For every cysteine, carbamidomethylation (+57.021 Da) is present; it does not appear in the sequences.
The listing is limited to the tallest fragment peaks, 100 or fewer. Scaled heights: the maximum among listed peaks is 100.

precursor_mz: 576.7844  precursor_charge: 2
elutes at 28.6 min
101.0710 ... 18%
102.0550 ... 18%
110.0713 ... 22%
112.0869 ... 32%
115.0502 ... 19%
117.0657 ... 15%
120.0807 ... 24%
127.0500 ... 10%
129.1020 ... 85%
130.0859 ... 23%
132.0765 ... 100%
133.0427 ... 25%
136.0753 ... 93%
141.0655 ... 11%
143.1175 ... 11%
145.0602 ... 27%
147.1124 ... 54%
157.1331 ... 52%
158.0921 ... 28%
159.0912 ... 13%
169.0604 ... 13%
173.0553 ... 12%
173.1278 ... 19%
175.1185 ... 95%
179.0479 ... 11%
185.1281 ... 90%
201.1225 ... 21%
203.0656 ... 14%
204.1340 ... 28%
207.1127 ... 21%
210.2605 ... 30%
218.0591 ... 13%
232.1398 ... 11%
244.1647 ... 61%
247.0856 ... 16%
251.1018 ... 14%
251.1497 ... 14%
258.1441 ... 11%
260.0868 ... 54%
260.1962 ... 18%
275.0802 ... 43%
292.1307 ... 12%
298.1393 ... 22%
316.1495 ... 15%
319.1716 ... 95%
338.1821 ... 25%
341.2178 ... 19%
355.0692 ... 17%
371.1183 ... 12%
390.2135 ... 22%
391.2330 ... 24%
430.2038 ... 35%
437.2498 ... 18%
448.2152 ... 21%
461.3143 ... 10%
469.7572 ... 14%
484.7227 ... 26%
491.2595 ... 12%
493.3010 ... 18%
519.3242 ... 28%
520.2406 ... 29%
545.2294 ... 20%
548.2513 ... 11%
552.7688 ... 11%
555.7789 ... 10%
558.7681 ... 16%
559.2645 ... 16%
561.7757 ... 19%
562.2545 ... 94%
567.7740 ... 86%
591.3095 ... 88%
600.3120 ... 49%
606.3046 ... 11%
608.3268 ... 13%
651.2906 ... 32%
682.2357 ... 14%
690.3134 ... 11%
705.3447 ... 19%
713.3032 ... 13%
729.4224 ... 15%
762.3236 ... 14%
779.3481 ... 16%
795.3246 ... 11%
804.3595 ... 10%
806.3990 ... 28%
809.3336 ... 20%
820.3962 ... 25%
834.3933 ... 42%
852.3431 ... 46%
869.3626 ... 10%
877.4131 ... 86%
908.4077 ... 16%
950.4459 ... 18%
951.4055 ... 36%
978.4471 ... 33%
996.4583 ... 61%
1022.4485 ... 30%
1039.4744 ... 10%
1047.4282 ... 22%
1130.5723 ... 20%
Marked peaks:
175.1185: y1
232.1398: y2
319.1716: y3
448.2152: y4
562.2545: y5
869.3626: y8
484.7227: y9^2
1039.4744: y10
520.2406: y10^2
185.1281: b2
341.2178: b4
591.3095: b6
834.3933: b8
978.4471: b10
158.0921: y1-17
430.2038: y4-18
545.2294: y5-17
682.2357: y6-17
795.3246: y7-17
852.3431: y8-17
951.4055: y9-17
1022.4485: y10-17
157.1331: a2
806.3990: a8
950.4459: a10
567.7740: precursor-18^2
102.0550: Imm-E
112.0869: Imm-R-17
Top hit: IAVGIDNESGR and a sodium ion in place of a proton (+21.982 Da), position not fixed by the fragments - high, 90%
Measured neutral mass: 1151.554 Da

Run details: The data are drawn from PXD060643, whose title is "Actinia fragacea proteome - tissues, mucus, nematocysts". The sample was sourced from Actinia fragacea. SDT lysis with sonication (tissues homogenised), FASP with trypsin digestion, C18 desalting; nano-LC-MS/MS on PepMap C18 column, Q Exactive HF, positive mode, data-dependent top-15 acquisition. The sample: material: nematocysts; extract: SDT buffer protein extract, trypsin digest. The proteins underwent trypsin digestion. Which instrument? Q Exactive HF.